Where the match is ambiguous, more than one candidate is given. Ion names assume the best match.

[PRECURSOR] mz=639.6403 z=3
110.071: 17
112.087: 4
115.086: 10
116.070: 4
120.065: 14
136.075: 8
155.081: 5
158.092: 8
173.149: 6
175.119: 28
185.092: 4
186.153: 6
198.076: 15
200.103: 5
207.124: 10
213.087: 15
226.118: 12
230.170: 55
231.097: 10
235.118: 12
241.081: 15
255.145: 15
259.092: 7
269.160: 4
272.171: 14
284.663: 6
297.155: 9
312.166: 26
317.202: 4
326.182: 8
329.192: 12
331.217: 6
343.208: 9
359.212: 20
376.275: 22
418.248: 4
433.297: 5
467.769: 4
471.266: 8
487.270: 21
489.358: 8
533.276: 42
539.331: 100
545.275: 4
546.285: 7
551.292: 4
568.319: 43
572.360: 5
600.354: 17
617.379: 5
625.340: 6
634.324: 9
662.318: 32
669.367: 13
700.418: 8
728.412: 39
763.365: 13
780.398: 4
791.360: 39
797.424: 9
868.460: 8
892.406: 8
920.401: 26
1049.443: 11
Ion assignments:
y(1) +R: 175.119
y(2) +P: 272.171
y(3) +A: 343.208
y(4) +Q: 471.266
y(5) +P: 568.319
y(5)(2+): 284.663
y(6) +T: 669.367
y(7) +Q: 797.424
y(8) +A: 868.460
b(1) +(tmt)-S: 317.202
b(2) +T: 418.248
b(3) +D: 533.276
b(4) +E: 662.318
b(5) +E: 791.360
b(6) +E: 920.401
b(7) +E: 1049.443
y(1)-NH3: 158.092
y(2)-NH3: 255.145
y(3)-NH3: 326.182
y(5)-NH3: 551.292
y(7)-NH3: 780.398
a(4): 634.324
a(5): 763.365
a(6): 892.406
int(PQA): 297.155
imm. R-NH3: 112.087
cleaved tag: 230.170
Leading candidate: (tmt)-STDEEEEAQTPQAPR (0.99)
Formula: C75[13C]4H126N21[15N]O33; Error: +1.5 ppm; Intensity explained: 47%; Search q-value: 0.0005; Protein: REST corepressor 3 (RCOR3, Q9P2K3); Location: 375-389; Taxon: Homo sapiens; Measured neutral mass: 1915.899 Da

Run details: The biological material was derived from Homo sapiens. Sample details: strain: KKU-055; material: biliary tract cancer cells; extract: whole proteome. The protease used was trypsin. The instrument was Q Exactive.